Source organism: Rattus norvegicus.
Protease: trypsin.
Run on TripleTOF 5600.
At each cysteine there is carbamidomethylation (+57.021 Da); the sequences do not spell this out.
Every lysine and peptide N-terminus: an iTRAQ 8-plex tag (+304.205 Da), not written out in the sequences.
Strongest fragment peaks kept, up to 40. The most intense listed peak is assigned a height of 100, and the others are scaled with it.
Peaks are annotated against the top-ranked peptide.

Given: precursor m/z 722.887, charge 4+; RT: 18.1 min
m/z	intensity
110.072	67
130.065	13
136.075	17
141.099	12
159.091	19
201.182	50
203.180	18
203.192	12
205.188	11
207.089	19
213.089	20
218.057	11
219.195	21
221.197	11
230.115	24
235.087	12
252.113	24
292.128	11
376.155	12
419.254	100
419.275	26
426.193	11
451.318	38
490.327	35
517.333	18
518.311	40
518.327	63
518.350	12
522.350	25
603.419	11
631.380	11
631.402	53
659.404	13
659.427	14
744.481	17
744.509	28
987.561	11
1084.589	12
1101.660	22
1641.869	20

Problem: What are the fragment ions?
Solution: 110.07 = imm H | 136.08 = imm Y | 159.09 = imm W | 292.13 = int(QY) | 419.25 = b1 | 426.19 = int(PDVN) | 451.32 = y1 | 490.33 = a2 | 518.33 = b2 | 522.35 = y2 | 603.42 = a3 | 631.40 = b3 | 659.40 = y3 | 744.48 = b4 | 987.56 = y6 | 1084.59 = y7 | 1641.87 = b12

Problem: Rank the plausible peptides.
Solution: NVIIWGNHSSTQYPDVNHAK (confidence 99%)

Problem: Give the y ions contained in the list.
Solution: y1, y2, y3, y6 and y7.

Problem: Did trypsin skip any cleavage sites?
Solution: No missed cleavages.

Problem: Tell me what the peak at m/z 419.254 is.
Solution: You are looking at b1 at m/z 419.254, which corresponds to the first residue (N), charge 1+.

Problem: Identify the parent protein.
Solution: Malate dehydrogenase, cytoplasmic (Mdh1, O88989), residues 180 to 199.